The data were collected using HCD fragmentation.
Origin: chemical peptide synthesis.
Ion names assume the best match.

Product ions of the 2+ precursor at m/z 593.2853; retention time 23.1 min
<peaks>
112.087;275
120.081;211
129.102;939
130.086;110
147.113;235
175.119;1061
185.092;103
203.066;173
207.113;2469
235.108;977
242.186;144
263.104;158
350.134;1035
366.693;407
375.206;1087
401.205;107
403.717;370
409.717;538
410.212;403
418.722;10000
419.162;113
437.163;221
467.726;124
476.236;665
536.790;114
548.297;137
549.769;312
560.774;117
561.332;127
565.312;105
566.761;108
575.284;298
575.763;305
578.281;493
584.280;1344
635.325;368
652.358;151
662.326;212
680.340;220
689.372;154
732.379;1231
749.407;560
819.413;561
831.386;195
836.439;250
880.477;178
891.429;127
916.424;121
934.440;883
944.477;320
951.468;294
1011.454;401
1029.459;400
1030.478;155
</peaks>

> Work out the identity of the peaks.
418.722 y7++, 207.113 a2, 584.280 precursor-H2O++, 732.379 y6-NH3, 375.206 y6++, 175.119 y1, 350.134 b3, 235.108 b2, 934.440 y8-NH3, 476.236 y8++, 819.413 y7-NH3, 749.407 y6, 409.717 y7-H2O++, 366.693 y6-NH3++, 410.212 y7-NH3++, 1011.454 b9, 635.325 y5-NH3, 549.769 y9++, 951.468 y8, 112.087 imm R-NH3, 836.439 y7, 437.163 b4, 120.081 imm F, 203.066 internal DS, 263.104 internal FD, 652.358 y5, 548.297 y4-NH3, 467.726 y8-NH3++, 185.092 internal SP

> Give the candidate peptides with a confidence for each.
SFDSPSSFRR, 99%

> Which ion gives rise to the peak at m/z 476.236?
The signal at m/z 476.236 corresponds to y8++, namely the last 8 residues (DSPSSFRR), charge 2+.